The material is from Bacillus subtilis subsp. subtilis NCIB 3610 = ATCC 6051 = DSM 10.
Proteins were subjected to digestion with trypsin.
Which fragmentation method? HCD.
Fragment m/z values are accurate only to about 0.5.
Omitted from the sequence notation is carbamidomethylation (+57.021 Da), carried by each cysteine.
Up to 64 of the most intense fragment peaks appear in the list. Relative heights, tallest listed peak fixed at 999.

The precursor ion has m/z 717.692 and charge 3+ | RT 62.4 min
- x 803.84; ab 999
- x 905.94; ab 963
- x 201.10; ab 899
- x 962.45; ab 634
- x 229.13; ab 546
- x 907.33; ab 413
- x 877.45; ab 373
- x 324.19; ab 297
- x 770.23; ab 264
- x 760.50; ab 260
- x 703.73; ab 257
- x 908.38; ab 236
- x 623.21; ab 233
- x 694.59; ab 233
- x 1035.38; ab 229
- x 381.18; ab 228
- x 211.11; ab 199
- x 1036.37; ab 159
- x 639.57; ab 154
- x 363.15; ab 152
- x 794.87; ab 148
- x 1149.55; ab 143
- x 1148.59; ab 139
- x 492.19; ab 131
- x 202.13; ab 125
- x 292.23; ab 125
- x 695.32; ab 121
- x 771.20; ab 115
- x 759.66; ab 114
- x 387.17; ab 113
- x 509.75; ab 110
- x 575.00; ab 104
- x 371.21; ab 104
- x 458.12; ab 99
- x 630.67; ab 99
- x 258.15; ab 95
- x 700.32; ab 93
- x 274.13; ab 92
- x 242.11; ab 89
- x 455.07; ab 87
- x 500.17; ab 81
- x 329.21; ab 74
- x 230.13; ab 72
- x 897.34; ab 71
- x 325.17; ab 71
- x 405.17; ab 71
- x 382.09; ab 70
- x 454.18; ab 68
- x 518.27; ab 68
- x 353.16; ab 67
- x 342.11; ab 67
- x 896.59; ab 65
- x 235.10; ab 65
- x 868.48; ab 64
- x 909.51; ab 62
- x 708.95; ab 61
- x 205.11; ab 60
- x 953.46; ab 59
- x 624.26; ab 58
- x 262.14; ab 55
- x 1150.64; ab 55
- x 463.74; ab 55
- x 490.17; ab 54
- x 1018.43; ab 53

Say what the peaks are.
262.14 y(2) +SR
363.15 y(3) +T
492.19 y(4) +E
623.21 y(5) +M
770.23 y(6) +F
907.33 y(7) +H
454.18 y(7)++
1035.38 y(8) +Q
1148.59 y(9) +L
575.00 y(9)++
639.57 y(10)++ +E
703.73 y(11)++ +Q
759.66 y(12)++ +L
803.84 y(13)++ +S
962.45 y(16)++ +LGF
229.13 b(2) +EV
342.11 b(3) +L
1018.43 y(8)-NH3
211.11 b(2)-H2O
324.19 b(3)-H2O
381.18 b(4)-H2O
201.10 a(2)
371.21 a(4)
382.09 b(4)-H2O M+1
624.26 y(5) M+1
771.20 y(6) M+1
908.38 y(7) M+1
1036.37 y(8) M+1

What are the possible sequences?
- EVLGFSLQELQHFMETSR, probability 0.99

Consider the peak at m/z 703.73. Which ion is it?
For m/z 703.73, the assignment is y(11)++: the last 11 residues (QELQHFMETSR), charge 2+.